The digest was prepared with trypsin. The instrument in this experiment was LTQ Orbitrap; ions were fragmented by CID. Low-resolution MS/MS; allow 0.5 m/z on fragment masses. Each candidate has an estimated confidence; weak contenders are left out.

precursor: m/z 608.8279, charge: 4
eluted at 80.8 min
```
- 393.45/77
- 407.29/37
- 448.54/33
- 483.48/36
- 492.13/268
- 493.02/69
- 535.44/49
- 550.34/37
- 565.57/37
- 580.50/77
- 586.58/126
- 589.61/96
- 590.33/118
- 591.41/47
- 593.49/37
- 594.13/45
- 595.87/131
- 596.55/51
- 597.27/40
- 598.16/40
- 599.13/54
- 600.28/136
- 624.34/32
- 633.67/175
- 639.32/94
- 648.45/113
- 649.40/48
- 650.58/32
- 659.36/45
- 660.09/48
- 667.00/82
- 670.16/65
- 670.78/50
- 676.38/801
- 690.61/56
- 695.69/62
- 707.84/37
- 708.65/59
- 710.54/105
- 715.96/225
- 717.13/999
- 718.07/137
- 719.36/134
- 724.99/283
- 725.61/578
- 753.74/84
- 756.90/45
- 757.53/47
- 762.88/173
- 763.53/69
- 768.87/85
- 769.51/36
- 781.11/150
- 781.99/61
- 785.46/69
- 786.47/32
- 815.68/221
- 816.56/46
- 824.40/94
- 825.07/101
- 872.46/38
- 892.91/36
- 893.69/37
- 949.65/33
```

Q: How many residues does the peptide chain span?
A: Peptide length = 20 residues.

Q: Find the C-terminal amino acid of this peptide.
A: Lysine, written K.

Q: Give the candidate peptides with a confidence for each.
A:
1. RFPRPLQFSTSDQSHLQFLK - 0.99

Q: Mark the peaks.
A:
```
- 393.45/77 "?"
- 407.29/37 "y3"
- 448.54/33 "?"
- 483.48/36 "?"
- 492.13/268 "?"
- 493.02/69 "?"
- 535.44/49 "y4"
- 550.34/37 "?"
- 565.57/37 "?"
- 580.50/77 "?"
- 586.58/126 "?"
- 589.61/96 "?"
- 590.33/118 "?"
- 591.41/47 "?"
- 593.49/37 "?"
- 594.13/45 "?"
- 595.87/131 "b15(3+)"
- 596.55/51 "?"
- 597.27/40 "?"
- 598.16/40 "?"
- 599.13/54 "?"
- 600.28/136 "?"
- 624.34/32 "?"
- 633.67/175 "b16(3+)"
- 639.32/94 "?"
- 648.45/113 "y5"
- 649.40/48 "y5+i"
- 650.58/32 "?"
- 659.36/45 "?"
- 660.09/48 "?"
- 667.00/82 "?"
- 670.16/65 "?"
- 670.78/50 "?"
- 676.38/801 "b17(3+)"
- 690.61/56 "?"
- 695.69/62 "?"
- 707.84/37 "?"
- 708.65/59 "?"
- 710.54/105 "y18(3+)"
- 715.96/225 "?"
- 717.13/999 "b12(2+)"
- 718.07/137 "?"
- 719.36/134 "?"
- 724.99/283 "?"
- 725.61/578 "?"
- 753.74/84 "?"
- 756.90/45 "?"
- 757.53/47 "?"
- 762.88/173 "b19(3+)"
- 763.53/69 "?"
- 768.87/85 "?"
- 769.51/36 "y13(2+)"
- 781.11/150 "b13(2+)"
- 781.99/61 "?"
- 785.46/69 "y6"
- 786.47/32 "y6+i"
- 815.68/221 "?"
- 816.56/46 "?"
- 824.40/94 "b14(2+) or y14-18(2+)"
- 825.07/101 "?"
- 872.46/38 "y7"
- 892.91/36 "?"
- 893.69/37 "?"
- 949.65/33 "?"
```

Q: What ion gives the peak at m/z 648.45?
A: Peak at m/z 648.45, assigned y5: the last 5 residues (LQFLK), charge 1+.